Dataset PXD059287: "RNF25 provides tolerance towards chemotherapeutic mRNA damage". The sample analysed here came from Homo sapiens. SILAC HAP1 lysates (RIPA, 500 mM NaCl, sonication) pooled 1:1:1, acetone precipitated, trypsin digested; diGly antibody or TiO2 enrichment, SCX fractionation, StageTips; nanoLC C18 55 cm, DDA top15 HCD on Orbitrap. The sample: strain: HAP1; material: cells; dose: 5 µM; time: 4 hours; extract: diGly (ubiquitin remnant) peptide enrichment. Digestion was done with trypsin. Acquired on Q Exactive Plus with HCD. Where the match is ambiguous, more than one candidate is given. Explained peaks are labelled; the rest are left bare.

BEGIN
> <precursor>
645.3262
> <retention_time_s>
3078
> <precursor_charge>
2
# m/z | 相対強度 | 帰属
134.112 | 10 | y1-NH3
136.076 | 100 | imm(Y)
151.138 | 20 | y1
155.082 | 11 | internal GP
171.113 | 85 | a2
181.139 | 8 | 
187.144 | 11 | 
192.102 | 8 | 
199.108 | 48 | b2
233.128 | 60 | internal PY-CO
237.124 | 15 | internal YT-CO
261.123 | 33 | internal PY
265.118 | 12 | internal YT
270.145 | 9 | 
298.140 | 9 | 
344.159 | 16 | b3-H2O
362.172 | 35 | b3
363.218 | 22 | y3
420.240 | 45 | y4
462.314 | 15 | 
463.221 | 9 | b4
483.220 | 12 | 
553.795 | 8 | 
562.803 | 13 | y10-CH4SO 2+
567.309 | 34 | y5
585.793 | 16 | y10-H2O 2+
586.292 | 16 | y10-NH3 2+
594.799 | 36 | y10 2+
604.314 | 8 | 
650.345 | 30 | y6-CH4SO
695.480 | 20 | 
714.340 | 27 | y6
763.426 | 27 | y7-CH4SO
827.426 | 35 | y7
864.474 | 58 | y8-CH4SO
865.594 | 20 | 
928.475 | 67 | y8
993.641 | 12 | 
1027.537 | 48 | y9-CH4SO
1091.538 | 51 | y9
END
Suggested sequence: TPYTIM[Oxidation]FGPDK[Label:2H(4)] [firm]
Molecular formula: C59H84[2H]4N12O18S
Precursor error: +5.2 ppm
Explained intensity: 87%
Backbone bonds with an ion: 9 of 10
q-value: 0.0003
Protein: Calnexin (CANX, P27824)
Position in protein: 183-193
Species: Homo sapiens
Observed mass: 1288.638 Da
Residues whose order the peaks leave open: P9-D10